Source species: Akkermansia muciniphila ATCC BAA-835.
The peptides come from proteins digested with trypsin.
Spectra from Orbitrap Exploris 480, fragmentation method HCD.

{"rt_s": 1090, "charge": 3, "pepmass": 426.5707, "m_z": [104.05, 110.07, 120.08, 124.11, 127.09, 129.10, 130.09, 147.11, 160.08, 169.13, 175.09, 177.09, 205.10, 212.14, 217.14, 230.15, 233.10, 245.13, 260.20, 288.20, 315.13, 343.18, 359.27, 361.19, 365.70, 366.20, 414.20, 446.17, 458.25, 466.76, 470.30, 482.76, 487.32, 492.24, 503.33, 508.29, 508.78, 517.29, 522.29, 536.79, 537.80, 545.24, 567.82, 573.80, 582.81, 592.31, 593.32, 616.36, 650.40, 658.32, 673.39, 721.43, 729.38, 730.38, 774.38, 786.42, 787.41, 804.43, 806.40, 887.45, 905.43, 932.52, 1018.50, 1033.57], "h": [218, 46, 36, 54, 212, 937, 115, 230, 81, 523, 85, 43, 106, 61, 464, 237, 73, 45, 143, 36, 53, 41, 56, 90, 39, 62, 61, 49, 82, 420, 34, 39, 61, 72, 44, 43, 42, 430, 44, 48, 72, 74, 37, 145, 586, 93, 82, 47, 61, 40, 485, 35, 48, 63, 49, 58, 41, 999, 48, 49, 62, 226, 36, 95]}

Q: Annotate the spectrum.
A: imm. M at 104.05; y1-H2O+ at 129.10; y1-NH3+ at 130.09; y1+ at 147.11; internal MT-CO at 205.10; internal TK-H2O at 212.14; a2+ at 217.14; internal TK at 230.15; internal MT at 233.10; b2+ at 245.13; y2+ at 260.20; internal GEQ at 315.13; y3+ at 359.27; internal GEQV at 414.20; internal MGEQ at 446.17; y8-NH3++ at 458.25; y8++ at 466.76; y4-NH3+ at 470.30; y4+ at 487.32; y9-H2O++ at 508.29; y9-NH3++ at 508.78; y9++ at 517.29; y10-H2O++ at 573.80; y10++ at 582.81; y5+ at 616.36; y6+ at 673.39; y7-H2O+ at 786.42; y7-NH3+ at 787.41; y7+ at 804.43; y8+ at 932.52; b9+ at 1018.50; y9+ at 1033.57

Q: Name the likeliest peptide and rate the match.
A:
#1 IMTKMGEQVLK | confident, 99%

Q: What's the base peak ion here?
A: mz=804.43; ion=y7+; description=the last 7 residues (MGEQVLK), charge 1+